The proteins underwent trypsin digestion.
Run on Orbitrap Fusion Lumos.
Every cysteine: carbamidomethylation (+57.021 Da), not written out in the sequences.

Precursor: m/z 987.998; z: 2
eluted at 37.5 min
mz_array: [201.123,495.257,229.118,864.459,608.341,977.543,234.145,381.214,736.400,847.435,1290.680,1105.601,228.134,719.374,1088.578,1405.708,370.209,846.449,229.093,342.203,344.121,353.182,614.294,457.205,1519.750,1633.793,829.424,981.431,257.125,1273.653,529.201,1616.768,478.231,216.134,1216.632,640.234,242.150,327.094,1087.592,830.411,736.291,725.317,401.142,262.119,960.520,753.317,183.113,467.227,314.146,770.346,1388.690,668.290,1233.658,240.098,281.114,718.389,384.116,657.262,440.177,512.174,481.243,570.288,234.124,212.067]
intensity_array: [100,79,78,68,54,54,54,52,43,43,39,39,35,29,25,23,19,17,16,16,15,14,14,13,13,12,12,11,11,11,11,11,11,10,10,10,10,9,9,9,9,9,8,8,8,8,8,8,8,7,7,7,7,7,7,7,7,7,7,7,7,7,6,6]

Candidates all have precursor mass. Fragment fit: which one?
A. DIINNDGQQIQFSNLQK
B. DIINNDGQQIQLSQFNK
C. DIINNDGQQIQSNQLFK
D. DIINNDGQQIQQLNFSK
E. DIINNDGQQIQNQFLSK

The answer is DIINNDGQQIQQLNFSK, option D. Series b and y, matched ions: 12 for A, 12 for B, 12 for C, 16 for D and 13 for E.

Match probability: 99%
Interpreted peaks:
m/z 201.123: a2
m/z 216.134: y2-18
m/z 228.134: internal-IN
m/z 229.093: internal-NN
m/z 229.118: b2
m/z 234.124: internal-NF-28
m/z 234.145: y2
m/z 242.150: internal-QI
m/z 257.125: internal-QQ
m/z 262.119: internal-NF
m/z 314.146: internal-GQQ
m/z 342.203: b3
m/z 344.121: internal-NND
m/z 370.209: internal-QQI
m/z 381.214: y3
m/z 401.142: internal-NNDG
m/z 457.205: internal-INND
m/z 478.231: y4-17
m/z 495.257: y4
m/z 570.288: b5
m/z 608.341: y5
m/z 668.290: b6-17
m/z 718.389: y6-18
m/z 719.374: y6-17
m/z 725.317: b7-17
m/z 736.400: y6
m/z 846.449: y7-18
m/z 847.435: y7-17
m/z 864.459: y7
m/z 960.520: y8-17
m/z 977.543: y8
m/z 981.431: b9-17
m/z 1087.592: y9-18
m/z 1088.578: y9-17
m/z 1105.601: y9
m/z 1216.632: y10-17
m/z 1233.658: y10
m/z 1273.653: y11-17
m/z 1290.680: y11
m/z 1388.690: y12-17
m/z 1405.708: y12
m/z 1519.750: y13
m/z 1616.768: y14-17
m/z 1633.793: y14